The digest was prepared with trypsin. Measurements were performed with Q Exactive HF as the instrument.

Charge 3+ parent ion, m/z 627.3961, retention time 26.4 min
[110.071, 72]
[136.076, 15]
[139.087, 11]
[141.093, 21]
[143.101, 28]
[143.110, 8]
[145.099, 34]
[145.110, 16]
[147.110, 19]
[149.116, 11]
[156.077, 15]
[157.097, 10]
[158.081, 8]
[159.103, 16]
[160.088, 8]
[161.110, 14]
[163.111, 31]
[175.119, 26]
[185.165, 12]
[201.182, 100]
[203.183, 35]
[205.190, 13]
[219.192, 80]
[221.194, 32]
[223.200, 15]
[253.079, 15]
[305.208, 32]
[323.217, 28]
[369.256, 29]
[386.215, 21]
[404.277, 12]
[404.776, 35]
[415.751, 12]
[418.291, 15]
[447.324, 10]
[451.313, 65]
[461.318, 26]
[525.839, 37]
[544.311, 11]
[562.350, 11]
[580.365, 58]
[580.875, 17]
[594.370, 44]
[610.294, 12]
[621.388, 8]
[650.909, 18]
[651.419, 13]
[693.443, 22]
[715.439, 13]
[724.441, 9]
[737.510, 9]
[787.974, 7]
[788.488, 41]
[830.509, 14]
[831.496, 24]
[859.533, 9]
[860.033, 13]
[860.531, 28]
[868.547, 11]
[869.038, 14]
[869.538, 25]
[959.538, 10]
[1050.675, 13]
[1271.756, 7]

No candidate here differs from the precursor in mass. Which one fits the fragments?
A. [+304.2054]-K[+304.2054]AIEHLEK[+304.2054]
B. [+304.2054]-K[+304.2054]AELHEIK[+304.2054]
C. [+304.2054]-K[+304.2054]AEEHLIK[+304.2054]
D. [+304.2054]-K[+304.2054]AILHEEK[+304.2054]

Option: A; peptide: [+304.2054]-K[+304.2054]AIEHLEK[+304.2054]. Matches (b and y ions) = 15 for A, 11 for B, 5 for C and 9 for D.

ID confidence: secure
Assigned peaks: 110.071 is imm H; 369.256 is b1++; 404.776 is b2++; 415.751 is y4++; 451.313 is y1; 461.318 is b3++; 525.839 is b4++; 562.350 is y2-H2O; 580.365 is y2; 594.370 is b5++; 621.388 is precursor-H2O+++; 650.909 is b6++; 693.443 is y3; 715.439 is b7++; 737.510 is b1; 830.509 is y4; 959.538 is y5; 1050.675 is b4